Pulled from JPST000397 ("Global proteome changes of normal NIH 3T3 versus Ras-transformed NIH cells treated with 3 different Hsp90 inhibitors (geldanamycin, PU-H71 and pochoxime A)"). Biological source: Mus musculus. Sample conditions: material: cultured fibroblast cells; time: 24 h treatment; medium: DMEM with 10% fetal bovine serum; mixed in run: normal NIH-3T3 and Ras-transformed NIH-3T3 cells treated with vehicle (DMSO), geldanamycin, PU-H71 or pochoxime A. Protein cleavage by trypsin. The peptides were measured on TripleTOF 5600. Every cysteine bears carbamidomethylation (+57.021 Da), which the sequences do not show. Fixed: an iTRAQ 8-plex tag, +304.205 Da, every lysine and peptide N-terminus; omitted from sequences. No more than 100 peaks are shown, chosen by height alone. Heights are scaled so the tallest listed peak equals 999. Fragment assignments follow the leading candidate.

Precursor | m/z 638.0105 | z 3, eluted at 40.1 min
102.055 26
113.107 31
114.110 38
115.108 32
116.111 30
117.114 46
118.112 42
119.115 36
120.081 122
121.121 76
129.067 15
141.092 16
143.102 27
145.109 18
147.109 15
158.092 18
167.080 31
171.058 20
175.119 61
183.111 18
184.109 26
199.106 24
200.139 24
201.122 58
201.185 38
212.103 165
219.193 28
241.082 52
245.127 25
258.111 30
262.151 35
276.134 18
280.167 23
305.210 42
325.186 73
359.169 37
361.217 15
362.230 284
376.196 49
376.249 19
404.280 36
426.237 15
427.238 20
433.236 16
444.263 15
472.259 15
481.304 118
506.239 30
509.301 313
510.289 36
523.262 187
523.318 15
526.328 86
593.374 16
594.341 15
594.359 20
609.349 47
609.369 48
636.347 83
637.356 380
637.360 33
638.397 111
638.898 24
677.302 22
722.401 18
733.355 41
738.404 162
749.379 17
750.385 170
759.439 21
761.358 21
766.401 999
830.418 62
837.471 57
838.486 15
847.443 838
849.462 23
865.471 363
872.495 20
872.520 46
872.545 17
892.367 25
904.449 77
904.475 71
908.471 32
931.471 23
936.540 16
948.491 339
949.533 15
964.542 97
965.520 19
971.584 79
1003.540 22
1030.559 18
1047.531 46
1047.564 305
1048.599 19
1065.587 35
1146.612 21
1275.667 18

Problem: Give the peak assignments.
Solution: 766.401 b4; 847.443 y7; 865.471 b5; 948.491 y8; 509.301 b2; 1047.564 y9; 362.230 b1; 523.262 y4; 750.385 y6; 212.103 PN internal; 738.404 a4; 481.304 a2; 964.542 b6; 636.347 y5; 121.121 tag reporter; 325.186 PNI internal; 830.418 y7-NH3; 175.119 y1; 201.122 VT internal; 837.471 a5; 376.196 y3; 609.369 a3; 117.114 tag reporter; 118.112 tag reporter; 305.210 tag ion; 733.355 y6-NH3; 114.110 tag reporter; 359.169 y3-NH3; 119.115 tag reporter; 1065.587 b7; 262.151 y2; 115.108 tag reporter; 113.107 tag reporter; 116.111 tag reporter; 506.239 y4-NH3; 102.055 imm(E); 184.109 PN-CO internal; 245.127 y2-NH3; 199.106 TP internal; 931.471 y8-NH3; 1146.612 y10; 158.092 y1-NH3; 276.134 FQ internal; 183.111 VT-H2O internal; 1275.667 y11; 749.379 b4-NH3; 936.540 a6; 426.237 TPNI internal

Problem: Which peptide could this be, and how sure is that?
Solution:
#1 GFQEVVTPNIFNSR (prob. 99%)

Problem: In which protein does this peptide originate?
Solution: Threonine--tRNA ligase 1, cytoplasmic (Tars1, Q9D0R2), residues 367 to 380.